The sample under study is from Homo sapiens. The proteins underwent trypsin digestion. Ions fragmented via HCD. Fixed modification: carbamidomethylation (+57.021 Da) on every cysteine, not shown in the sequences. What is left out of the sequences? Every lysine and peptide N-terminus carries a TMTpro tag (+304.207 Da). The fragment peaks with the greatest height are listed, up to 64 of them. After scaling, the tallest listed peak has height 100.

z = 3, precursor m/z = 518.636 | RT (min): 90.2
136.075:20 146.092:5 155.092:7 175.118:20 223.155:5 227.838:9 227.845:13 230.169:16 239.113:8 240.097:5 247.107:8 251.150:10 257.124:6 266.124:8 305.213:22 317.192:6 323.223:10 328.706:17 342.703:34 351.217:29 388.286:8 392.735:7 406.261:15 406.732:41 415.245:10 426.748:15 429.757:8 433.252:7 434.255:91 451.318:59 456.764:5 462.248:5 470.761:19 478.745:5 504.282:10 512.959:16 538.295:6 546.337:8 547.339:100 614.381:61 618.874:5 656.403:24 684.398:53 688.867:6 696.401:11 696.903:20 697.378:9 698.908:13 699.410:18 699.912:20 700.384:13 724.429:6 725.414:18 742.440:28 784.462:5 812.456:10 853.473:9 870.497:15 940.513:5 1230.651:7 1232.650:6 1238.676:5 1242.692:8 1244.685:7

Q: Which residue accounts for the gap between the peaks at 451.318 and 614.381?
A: The gap is 163.063, which matches tyrosine (Y), residue mass 163.063.

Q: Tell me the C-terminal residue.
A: K, that is, lysine.

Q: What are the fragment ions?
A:
451.318 → y1 +K
614.381 → y2 +Y
742.440 → y3 +Q
870.497 → y4 +Q
504.282 → y5^2+ +H
434.255 → b1 +E
547.339 → b2 +L
684.398 → b3 +H
342.703 → b3^2+
812.456 → b4 +Q
406.732 → b4^2+
940.513 → b5 +Q
470.761 → b5^2+
724.429 → y3-H2O
725.414 → y3-NH3
853.473 → y4-NH3
462.248 → b5-NH3^2+
406.261 → a1
656.403 → a3
784.462 → a4
512.959 → p-NH3^3+
223.155 → internal LH-CO
251.150 → internal LH
257.124 → internal QQ
266.124 → internal HQ
136.075 → Imm-Y
305.213 → cleaved tag

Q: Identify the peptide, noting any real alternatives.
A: ELHQQYK
Conf.: almost certain
Other candidates: -